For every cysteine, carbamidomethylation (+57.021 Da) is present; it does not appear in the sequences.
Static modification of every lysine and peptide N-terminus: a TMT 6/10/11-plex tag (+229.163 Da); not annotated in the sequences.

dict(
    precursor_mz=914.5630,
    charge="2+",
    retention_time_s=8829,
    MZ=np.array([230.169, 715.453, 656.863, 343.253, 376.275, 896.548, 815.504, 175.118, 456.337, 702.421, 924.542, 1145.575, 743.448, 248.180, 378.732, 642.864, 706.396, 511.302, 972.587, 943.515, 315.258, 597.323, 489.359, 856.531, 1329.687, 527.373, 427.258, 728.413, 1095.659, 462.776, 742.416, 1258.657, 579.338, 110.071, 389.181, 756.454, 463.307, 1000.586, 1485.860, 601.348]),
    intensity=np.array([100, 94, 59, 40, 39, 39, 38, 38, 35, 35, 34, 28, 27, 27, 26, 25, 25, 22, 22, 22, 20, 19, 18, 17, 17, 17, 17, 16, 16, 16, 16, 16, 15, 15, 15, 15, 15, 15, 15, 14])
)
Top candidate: IIASELGSLPELK (confidence 99%)
Modifications: only the fixed ones; Calculated monoisotopic mass: 1827.1123 Da; Precursor mass error: -0.5 ppm; Matched intensity: 46%; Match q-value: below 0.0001; Source protein: leucine--tRNA ligase (LARS1, A0ABI7Y1U2); Protein positions: 971-983; Species: Felis catus; Observed mass: 1827.111 Da; Order not shown by the fragments: S4-E5, G7-S8, P10-E11
Fragment annotation: {"376.28": "y1", "489.36": "y2", "715.45": "y4", "972.59": "y7", "1485.86": "y12", "343.25": "b1", "456.34": "b2", "527.37": "b3", "743.45": "b5", "856.53": "b6", "1000.59": "b8", "642.86": "y10-NH3++", "1095.66": "b9-H2O", "315.26": "a1", "230.17": "tag ion"}
Likely also present: RLEQPAPYQVALSDELQALVDR/3 at m/z 914.17, with y1 175.12, b4 756.45, b6 924.54, y8 943.52, y10 1145.58, y11 1258.66

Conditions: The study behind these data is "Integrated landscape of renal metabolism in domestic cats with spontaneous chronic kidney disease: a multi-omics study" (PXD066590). The specimen is from Felis catus. The sample: material: kidney cortex. Proteins were digested with trypsin. Source instrument: Orbitrap Fusion Lumos.